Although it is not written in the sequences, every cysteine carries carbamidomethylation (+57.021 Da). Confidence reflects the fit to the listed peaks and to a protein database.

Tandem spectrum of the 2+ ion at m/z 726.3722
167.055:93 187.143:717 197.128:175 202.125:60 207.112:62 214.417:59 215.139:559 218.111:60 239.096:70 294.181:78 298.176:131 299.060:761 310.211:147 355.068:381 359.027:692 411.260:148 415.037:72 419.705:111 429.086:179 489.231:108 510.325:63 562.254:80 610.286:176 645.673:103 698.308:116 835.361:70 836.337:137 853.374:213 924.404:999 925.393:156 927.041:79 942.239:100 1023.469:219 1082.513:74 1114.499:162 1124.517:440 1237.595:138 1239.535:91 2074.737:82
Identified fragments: 294.181 (y2) | 610.286 (y6) | 853.374 (y8) | 924.404 (y9) | 1023.469 (y10) | 1124.517 (y11) | 1237.595 (y12) | 215.139 (b2) | 835.361 (y8-H2O) | 836.337 (y8-NH3) | 197.128 (b2-H2O) | 310.211 (b3-H2O) | 411.260 (b4-H2O) | 510.325 (b5-H2O) | 187.143 (a2)
Possible sequences:
1. LTLTVAQDGSGDFK, probability 99%
Elemental formula: C63H102N16O23
Mass error: -0.4 ppm
Bond coverage: 7 of 13
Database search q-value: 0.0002
Protein: Pectinesterase (Fjoh_4096, A5FCH1)
Protein positions: 24-37
Neutral mass: 1450.730 Da

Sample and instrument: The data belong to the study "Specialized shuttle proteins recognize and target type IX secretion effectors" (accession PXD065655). In terms of species, the sample is from Flavobacterium johnsoniae. Sample conditions: strain: CJ1827 (streptomycin-resistant derivative of ATCC 17061); material: cell lysate; medium: Casitone Yeast Extract (CYE); extract: anti-GFP co-immunoprecipitation after DSSO cross-linking. Digest: trypsin. Source instrument: Q Exactive Plus. The peak lists were processed by MaxQuant, which moves fragments of known charge to their 1+ m/z.